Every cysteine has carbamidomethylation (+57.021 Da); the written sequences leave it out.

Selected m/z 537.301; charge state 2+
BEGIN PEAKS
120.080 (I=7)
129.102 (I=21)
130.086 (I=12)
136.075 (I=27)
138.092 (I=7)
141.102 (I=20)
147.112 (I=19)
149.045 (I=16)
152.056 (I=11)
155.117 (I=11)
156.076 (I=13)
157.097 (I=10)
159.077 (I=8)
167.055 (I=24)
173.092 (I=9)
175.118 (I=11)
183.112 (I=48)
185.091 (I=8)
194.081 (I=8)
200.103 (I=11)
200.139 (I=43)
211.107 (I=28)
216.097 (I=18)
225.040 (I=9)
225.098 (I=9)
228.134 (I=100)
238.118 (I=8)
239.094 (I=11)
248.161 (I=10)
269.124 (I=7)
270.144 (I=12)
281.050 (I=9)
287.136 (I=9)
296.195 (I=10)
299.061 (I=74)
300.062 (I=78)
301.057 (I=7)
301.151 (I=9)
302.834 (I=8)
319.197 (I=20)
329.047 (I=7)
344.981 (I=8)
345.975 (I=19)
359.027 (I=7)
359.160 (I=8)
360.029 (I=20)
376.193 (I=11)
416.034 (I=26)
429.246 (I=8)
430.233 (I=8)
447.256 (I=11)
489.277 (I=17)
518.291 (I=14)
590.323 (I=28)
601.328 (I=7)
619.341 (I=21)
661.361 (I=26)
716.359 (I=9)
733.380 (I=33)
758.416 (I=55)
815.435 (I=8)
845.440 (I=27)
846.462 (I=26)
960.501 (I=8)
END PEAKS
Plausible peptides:
1) ININTAQATK (confident, 99%)
Modified residues: none; Source protein: Putative hemagglutinin/hemolysin-related protein (PROFUN_00339, A0A2P6NY38); Organism: Planoprotostelium fungivorum; Observed mass: 1072.587 Da
Peak labels: 147.11 -> y1 +K, 248.16 -> y2 +T, 319.20 -> y3 +A, 447.26 -> y4 +Q, 518.29 -> y5 +A, 619.34 -> y6 +T, 733.38 -> y7 +N, 846.46 -> y8 +I, 960.50 -> y9 +N, 228.13 -> b2 +IN, 129.10 -> y1-H2O, 130.09 -> y1-NH3, 429.25 -> y4-H2O, 430.23 -> y4-NH3, 601.33 -> y6-H2O, 716.36 -> y7-NH3, 211.11 -> b2-NH3, 200.14 -> a2, 269.12 -> internal-NTA-H2O, 287.14 -> internal-NTA, 301.15 -> internal-TAQ

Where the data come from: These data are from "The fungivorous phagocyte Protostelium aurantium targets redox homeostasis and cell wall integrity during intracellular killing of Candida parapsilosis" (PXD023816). Organisms in this study: Lodderomyces parapsilosis and Planoprotostelium fungivorum. Conditions of this sample: material: amoeba trophozoite cytoplasmic granules; medium: 2 mM phosphate buffer with Candida parapsilosis as food; extract: 2% acetic acid extract of membrane pellet, 10 kDa concentrated. Cleaved with trypsin. The mass spectrometer was Q Exactive HF.